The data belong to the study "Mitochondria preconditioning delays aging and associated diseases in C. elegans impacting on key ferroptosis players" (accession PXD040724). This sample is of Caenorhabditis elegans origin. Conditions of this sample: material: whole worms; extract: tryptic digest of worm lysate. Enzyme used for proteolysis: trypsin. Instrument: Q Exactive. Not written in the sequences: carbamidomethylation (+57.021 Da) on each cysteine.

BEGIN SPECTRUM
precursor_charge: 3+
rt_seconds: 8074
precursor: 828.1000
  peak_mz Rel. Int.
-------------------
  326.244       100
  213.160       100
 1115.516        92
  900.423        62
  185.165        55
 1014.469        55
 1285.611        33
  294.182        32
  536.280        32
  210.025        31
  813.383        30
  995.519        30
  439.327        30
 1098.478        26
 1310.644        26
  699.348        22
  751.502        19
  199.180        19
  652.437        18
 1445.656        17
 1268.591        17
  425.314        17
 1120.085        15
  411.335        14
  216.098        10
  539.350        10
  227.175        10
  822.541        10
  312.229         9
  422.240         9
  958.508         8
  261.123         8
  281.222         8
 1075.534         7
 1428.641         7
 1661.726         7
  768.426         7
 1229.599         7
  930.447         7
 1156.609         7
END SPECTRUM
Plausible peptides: {"VLIIVNVASQCGLTNSNYNQFK": 0.99}
Modified residues: only the fixed ones; Chemical formula: C109H176N30O34S; Calculated mass: 2481.2686 Da; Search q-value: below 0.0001; Organism: Caenorhabditis elegans; Observed mass: 2481.278 Da
Interpreted peaks:
185.165,a2
199.180,LI-CO internal
213.160,b2
216.098,SQ internal
227.175,LI internal
294.182,y2
326.244,b3
411.335,a4
422.240,y3
439.327,b4
536.280,y4
652.437,b6
699.348,y5
751.502,b7
813.383,y6
822.541,b8
900.423,y7
1014.469,y8
1098.478,y9-NH3
1115.516,y9
1268.591,y11-NH3
1285.611,y11
1428.641,y12-NH3
1445.656,y12